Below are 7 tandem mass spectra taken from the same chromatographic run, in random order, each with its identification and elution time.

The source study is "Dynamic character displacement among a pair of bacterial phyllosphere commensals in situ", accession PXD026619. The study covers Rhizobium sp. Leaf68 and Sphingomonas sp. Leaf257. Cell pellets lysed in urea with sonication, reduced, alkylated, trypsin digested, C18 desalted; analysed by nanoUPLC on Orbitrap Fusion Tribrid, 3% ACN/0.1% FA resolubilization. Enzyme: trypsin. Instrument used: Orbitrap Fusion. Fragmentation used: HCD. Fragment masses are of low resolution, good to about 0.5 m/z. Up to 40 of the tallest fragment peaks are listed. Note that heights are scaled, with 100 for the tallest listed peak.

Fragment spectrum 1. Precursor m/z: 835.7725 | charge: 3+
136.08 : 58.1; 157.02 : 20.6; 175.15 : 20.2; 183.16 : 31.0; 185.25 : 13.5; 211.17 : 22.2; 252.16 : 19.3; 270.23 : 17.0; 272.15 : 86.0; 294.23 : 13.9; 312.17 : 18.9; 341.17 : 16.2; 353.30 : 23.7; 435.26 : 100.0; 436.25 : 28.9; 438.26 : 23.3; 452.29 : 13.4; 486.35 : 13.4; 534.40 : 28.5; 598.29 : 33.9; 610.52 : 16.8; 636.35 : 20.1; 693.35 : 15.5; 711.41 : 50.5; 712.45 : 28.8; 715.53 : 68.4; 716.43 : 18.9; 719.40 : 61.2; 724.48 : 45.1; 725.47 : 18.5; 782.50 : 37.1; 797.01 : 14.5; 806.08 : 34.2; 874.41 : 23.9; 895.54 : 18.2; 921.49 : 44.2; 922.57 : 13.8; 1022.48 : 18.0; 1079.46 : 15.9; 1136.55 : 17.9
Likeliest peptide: LAPTATVQIYPLTGGTSDGQVYPR
Match probability: 0.99
Assigned peaks: imm. Y (136.08); y(1) (175.15); b(2) (185.25); y(2) (272.15); y(3) (435.26); y(4) (534.40); y(12)-H2O^2 (610.52); b(7)-H2O (636.35); y(14)-H2O^2 (715.53); y(6) (719.40); y(14)^2 (724.48); b(8) (782.50); y(15)-H2O^2 (797.01); y(15)^2 (806.08); b(9) (895.54); y(8) (921.49); y(9) (1022.48); y(10) (1079.46); y(11) (1136.55)
Retention time: 82.6 min

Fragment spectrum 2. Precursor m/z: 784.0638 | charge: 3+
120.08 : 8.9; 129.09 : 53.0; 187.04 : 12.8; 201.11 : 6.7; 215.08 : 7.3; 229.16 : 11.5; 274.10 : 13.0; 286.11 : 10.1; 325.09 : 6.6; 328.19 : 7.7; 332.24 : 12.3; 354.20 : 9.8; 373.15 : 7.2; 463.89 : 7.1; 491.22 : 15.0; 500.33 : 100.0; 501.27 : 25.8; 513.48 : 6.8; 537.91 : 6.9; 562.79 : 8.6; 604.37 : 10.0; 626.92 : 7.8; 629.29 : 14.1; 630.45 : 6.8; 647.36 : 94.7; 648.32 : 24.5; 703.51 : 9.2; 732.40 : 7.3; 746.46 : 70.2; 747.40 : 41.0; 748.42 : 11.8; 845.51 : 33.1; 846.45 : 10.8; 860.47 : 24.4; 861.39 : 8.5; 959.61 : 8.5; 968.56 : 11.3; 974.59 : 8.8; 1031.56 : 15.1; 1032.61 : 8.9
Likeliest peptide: GAKPMFDIVDASSGEVVFPAGQK
Match probability: 0.99
Assigned peaks: imm. F (120.08); b(2) or y(1)-H2O (129.09); a(3) (229.16); y(3) (332.24); b(4) (354.20); y(5) (500.33); y(5) iso1 (501.27); b(10)^2 (537.91); a(6) (604.37); y(6)-H2O (629.29); y(6)-H2O iso1 (630.45); y(6) (647.36); y(6) iso1 (648.32); y(7) (746.46); y(8) (845.51); y(8) iso1 (846.45); b(8) (860.47); b(8) iso1 (861.39); b(9) (959.61); y(9) (974.59); y(10) (1031.56); y(10) iso1 (1032.61)
Retention time: 86.6 min

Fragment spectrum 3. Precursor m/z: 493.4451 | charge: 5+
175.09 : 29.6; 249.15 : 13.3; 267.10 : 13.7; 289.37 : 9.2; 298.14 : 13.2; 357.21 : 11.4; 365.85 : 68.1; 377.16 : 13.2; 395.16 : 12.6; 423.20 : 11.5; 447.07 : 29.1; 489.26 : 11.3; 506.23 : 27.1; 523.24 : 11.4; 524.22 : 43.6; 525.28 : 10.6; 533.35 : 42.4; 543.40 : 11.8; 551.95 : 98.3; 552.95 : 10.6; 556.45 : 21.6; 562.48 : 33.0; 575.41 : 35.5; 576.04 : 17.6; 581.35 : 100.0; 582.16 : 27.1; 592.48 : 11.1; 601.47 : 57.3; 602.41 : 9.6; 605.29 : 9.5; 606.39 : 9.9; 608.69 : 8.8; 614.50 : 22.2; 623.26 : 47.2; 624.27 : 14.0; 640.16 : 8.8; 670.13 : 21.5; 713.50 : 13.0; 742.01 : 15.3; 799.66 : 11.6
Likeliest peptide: EHQEVVGSDGSHVGTVDKVRGDR
Match probability: 0.99
Assigned peaks: y(1) (175.09); b(2)-H2O (249.15); b(2) (267.10); y(6)^2 (365.85); b(3)-H2O (377.16); b(3) (395.16); y(7)^2 (423.20); b(4)-H2O (506.23); y(9)^2 (523.24); b(4) (524.22); b(4) iso1 (525.28); y(15)^3 (533.35); y(10)^2 (551.95); y(16)^3 (562.48); y(17)^3 (581.35); y(11)-H2O^2 (592.48); y(11)^2 (601.47); b(5)-H2O (605.29); b(5) (623.26); b(5) iso1 (624.27); y(12)^2 (670.13); y(13)^2 (713.50); y(14)^2 (742.01); y(15)^2 (799.66)
Retention time: 20.8 min

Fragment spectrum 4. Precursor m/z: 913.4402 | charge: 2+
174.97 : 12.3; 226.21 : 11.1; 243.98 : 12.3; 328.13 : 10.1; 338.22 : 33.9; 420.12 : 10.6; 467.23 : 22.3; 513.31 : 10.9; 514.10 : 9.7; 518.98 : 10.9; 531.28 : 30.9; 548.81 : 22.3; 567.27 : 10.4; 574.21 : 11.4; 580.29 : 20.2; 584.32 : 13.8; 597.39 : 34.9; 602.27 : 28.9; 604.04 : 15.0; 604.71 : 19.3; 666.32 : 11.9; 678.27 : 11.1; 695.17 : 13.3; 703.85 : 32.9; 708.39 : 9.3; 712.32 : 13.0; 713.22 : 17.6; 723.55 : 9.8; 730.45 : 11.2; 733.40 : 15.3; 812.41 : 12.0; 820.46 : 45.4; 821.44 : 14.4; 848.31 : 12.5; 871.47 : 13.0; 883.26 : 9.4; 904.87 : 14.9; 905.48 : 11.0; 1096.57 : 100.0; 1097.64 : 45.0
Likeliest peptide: ADTDQAQPQYKIEYR
Match probability: 0.99
Assigned peaks: y(2) (338.22); y(3) (467.23); b(5)-H2O (513.31); b(5) (531.28); y(8)^2 (548.81); a(6) (574.21); y(4) (580.29); b(6)-H2O (584.32); b(6) (602.27); y(5) (708.39); b(7)-H2O (712.32); b(7)-NH3 (713.22); b(7) (730.45); y(13)^2 (820.46); y(6) (871.47); y(8) (1096.57); y(8) iso1 (1097.64)
Retention time: 35.6 min

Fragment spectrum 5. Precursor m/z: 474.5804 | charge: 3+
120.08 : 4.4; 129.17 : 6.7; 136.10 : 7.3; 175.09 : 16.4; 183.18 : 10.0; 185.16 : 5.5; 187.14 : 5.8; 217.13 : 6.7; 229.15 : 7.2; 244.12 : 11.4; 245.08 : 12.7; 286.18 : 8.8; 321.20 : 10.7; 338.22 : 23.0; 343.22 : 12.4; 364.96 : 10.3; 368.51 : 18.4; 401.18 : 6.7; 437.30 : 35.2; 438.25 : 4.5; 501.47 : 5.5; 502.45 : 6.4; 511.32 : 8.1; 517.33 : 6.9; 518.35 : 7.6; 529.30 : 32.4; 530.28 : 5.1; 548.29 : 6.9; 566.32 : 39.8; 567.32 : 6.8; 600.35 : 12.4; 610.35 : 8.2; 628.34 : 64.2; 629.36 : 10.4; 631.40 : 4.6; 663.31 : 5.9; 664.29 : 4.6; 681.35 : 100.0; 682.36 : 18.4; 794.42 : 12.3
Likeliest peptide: KDVGEVIDEVYR
Match probability: 0.99
Assigned peaks: imm. Y (136.10); y(1) (175.09); b(2) (244.12); y(2)-NH3 (321.20); y(2) (338.22); b(3) (343.22); y(3) (437.30); b(5)-H2O (511.32); b(5) (529.30); b(5) iso1 (530.28); y(4)-H2O (548.29); y(4) (566.32); y(4) iso1 (567.32); b(6)-H2O (610.35); b(6) (628.34); b(6) iso1 (629.36); y(5)-H2O (663.31); y(5) (681.35); y(5) iso1 (682.36); y(6) (794.42)
Retention time: 55.9 min

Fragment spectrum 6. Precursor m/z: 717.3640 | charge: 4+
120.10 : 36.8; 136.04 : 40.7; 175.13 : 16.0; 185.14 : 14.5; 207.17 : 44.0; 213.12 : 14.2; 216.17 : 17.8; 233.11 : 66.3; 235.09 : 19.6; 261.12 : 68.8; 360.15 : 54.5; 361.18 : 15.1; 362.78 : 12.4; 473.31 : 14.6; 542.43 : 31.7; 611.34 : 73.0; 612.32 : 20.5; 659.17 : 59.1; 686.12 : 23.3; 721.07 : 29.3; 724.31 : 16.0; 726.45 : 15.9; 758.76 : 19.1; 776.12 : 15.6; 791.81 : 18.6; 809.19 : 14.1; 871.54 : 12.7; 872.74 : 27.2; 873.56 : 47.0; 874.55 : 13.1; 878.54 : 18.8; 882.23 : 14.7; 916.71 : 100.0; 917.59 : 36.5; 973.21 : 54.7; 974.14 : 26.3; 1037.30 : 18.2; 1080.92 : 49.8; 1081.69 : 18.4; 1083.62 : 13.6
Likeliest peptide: YAPYVLSQLSGAYRDVPDFLNGQHR
Match probability: 0.99
Assigned peaks: imm. F (120.10); imm. Y (136.04); y(1) (175.13); a(2) (207.17); b(2) (235.09); y(6)^2 (362.78); y(9)^2 (542.43); y(5) (611.34); y(5) iso1 (612.32); y(19)^3 (721.07); y(6) (724.31); y(20)^3 (758.76); y(21)^3 (791.81); y(13)^2 (809.19); y(7) (871.54); y(16)^2 (916.71); y(17)^2 (973.21); y(18)^2 (1037.30); y(19)^2 (1080.92); y(9) (1083.62)
Retention time: 100.8 min

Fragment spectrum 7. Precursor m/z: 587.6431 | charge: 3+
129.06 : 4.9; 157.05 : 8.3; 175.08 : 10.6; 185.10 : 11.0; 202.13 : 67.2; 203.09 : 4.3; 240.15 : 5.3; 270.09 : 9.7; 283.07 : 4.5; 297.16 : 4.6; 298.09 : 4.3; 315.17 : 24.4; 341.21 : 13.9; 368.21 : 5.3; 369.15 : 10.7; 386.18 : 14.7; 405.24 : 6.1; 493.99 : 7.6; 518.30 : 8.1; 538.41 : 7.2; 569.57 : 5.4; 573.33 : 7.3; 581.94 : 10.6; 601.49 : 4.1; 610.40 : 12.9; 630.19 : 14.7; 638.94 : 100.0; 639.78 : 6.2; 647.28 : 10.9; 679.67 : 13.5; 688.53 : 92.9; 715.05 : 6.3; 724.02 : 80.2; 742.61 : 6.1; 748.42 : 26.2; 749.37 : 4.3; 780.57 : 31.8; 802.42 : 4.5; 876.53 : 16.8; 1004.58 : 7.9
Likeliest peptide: SNLAVGGSAQKTELTER
Match probability: 0.99
Assigned peaks: y(1)-H2O (157.05); y(1) (175.08); b(2)-NH3 (185.10); b(2) (202.13); b(3)-H2O (297.16); b(3) (315.17); b(4)-H2O (368.21); b(4)-NH3 (369.15); b(4) (386.18); y(3) (405.24); y(4) (518.30); y(9)^2 (538.41); y(11)-H2O^2 (601.49); y(11)^2 (610.40); y(12)^2 (638.94); y(5) (647.28); y(13)^2 (688.53); y(14)-H2O^2 (715.05); y(14)^2 (724.02); y(6) (748.42); y(6) iso1 (749.37); y(15)^2 (780.57); y(7) (876.53); y(8) (1004.58)
Retention time: 32.1 min